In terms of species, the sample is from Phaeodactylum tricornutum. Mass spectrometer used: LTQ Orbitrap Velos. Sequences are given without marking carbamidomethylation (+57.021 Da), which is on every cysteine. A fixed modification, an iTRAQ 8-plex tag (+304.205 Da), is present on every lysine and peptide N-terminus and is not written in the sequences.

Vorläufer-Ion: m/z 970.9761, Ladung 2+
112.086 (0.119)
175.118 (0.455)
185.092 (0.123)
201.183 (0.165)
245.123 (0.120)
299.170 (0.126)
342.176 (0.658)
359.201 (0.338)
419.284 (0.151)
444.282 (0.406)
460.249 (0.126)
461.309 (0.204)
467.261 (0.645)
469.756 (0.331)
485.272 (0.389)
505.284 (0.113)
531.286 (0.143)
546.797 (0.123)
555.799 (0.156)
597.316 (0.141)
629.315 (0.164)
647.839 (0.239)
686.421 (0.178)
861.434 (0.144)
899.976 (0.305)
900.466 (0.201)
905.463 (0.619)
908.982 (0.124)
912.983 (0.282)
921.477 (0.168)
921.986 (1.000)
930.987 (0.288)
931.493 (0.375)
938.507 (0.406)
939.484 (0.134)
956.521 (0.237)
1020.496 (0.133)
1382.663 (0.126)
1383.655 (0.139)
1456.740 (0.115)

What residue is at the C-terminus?
Arginine [R].

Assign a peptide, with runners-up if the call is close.
  RVGS[Phospho]HDATTTATPSR | near certain, 99%

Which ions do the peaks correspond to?
imm(R-NH3) 112.09 | y1+ 175.12 | internal PS 185.09 | y2-NH3+ 245.12 | y3-NH3+ 342.18 | y3+ 359.20 | y4+ 460.25 | b1+ 461.31 | y5+ 531.29 | b8-H3PO4++ 555.80 | b4-H3PO4+ 686.42 | y9+ 905.46 | p-H3PO4++ 921.99 | b6-H3PO4+ 938.51 | y10+ 1020.50 | y14-H3PO4+ 1382.66 | y14-H3PO4+ M+1 1383.66